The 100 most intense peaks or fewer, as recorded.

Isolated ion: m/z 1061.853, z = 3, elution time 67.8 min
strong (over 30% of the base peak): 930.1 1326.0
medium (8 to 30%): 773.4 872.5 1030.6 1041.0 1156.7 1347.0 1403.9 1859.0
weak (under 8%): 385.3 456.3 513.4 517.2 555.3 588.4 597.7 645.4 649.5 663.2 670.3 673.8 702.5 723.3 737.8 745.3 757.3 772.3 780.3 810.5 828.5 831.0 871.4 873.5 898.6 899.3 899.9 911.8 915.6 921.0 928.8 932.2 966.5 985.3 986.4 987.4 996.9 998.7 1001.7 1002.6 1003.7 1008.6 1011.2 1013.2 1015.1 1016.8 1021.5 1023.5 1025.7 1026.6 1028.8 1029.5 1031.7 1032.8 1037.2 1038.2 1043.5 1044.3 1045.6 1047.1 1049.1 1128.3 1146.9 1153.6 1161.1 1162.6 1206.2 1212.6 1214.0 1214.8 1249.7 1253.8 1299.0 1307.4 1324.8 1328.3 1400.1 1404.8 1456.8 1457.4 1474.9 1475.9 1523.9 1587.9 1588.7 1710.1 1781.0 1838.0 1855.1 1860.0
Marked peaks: 930.1 y18++, 1326.0 y27-NH3++ or b12, 872.5 b7, 773.4 b6, 1030.6 a9, 1156.7 y23++, 1403.9 y13, 1859.0 y18, 702.5 y13++, 921.0 y18-H2O++, 1474.9 y14, 1002.6 y9, 1860.0 y18 13C, 555.3 y4, 1162.6 y10, 915.6 y8, 828.5 y7, 673.8 y12++, 1781.0 b17, 898.6 y8-NH3, 1206.2 y24++, 1838.0 b18, 831.0 y16++, 385.3 y3, 1212.6 b11, 670.3 y5, 1015.1 y20++, 986.4 y19++, 1710.1 b16, 1003.7 y9 13C, 588.4 b4, 873.5 b7 13C, 1475.9 y14 13C
Sequences that fit:
1. [TMT6plex]-GTEAGQVGEPGIPTGEAGPSC[Carbamidomethyl]SSASDK[Acetyl]LPR [0.99]
Modified residues: a TMT 6/10/11-plex tag on the N-terminus, carbamidomethylation on C21 and acetylation on K27
Formula: C129[13C]4H216N37[15N]O50S
Calculated mass: 3182.5353 Da
Bonds covered: 17 of 29
Protein: Protein phosphatase 1G (PPM1G, O15355)
Protein's organism: Homo sapiens
Measured neutral mass: 3182.537 Da

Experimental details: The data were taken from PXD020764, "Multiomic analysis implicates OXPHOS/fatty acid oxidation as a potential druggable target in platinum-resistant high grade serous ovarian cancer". Organism of origin: Homo sapiens. Experimental condition: material: cells; health: high grade serous ovarian cancer; extract: acetyl-lysine peptide enrichment (acetylome); multiplexed conditions: cell line pairs (platinum-sensitive and resistant), carboplatin 8 h, 24 h or vehicle, plus bridge channel. The protease used was trypsin. Fragmentation by CID; spectra measured on Orbitrap Fusion. MS2 resolution: low (0.5 m/z tolerance).